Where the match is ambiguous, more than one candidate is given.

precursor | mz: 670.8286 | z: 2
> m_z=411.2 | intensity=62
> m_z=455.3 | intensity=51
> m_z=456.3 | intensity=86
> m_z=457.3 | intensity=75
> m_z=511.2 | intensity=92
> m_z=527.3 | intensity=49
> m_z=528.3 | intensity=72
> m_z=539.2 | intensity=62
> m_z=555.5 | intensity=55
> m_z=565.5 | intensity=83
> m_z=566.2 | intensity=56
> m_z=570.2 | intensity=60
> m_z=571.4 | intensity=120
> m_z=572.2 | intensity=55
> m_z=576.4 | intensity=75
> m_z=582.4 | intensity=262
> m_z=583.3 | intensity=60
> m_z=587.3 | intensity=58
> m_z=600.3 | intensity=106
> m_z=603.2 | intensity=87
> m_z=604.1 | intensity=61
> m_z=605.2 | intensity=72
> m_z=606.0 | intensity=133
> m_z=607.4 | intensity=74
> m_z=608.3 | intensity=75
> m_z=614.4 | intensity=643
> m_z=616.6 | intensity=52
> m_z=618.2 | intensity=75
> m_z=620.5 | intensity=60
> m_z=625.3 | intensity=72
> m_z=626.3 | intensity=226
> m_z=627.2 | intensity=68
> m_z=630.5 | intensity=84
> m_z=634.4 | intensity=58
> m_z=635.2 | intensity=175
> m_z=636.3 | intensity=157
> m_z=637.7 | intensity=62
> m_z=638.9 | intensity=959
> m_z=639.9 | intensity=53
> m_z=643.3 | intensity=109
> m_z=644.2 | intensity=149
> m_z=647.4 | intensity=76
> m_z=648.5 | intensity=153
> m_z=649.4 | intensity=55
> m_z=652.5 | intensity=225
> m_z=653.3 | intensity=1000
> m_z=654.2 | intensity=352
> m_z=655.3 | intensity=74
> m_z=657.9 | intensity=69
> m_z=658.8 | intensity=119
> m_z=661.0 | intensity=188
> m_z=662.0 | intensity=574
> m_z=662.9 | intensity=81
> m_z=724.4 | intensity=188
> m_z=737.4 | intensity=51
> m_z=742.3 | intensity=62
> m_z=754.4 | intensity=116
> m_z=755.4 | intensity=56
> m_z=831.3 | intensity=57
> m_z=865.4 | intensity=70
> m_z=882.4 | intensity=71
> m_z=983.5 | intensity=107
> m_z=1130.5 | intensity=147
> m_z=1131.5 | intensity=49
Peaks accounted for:
m/z 539.2: y5
m/z 570.2: b5-NH3
m/z 587.3: b5
m/z 608.3: y6-H2O
m/z 614.4: y11 2+
m/z 626.3: y6
m/z 627.2: y6 isotope
m/z 662.0: parent-H2O 2+
m/z 737.4: y7-NH3
m/z 754.4: y7
m/z 755.4: y7 isotope
m/z 865.4: y8-NH3
m/z 882.4: y8
m/z 983.5: y9
m/z 1130.5: y10
m/z 1131.5: y10 isotope
Match: LPFTQQSSM(ox)ASK
Est. probability: 99%
Not ruled out: n/a
PTMs: oxidation on M9
Monoisotopic mass: 1339.6442 Da
Share of listed intensity explained: 27%
Cleavages seen: 7 of 11
Protein's organism: Magallana gigas
Order taken from the database: S8-K12

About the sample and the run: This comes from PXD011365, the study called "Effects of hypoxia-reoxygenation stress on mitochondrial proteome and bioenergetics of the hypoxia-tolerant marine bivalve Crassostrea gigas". The sample was sourced from Magallana gigas. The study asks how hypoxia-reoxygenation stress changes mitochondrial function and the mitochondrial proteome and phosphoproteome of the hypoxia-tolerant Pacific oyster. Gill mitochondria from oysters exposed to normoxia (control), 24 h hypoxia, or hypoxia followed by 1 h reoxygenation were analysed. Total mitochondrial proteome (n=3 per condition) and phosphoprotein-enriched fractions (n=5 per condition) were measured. Experimental condition: material: gill mitochondria; extract: phosphoprotein-enriched mitochondrial proteins. Proteins were proteolysed with trypsin. Fragmentation method: CID. The fragment scans are low resolution (about ±0.5 m/z).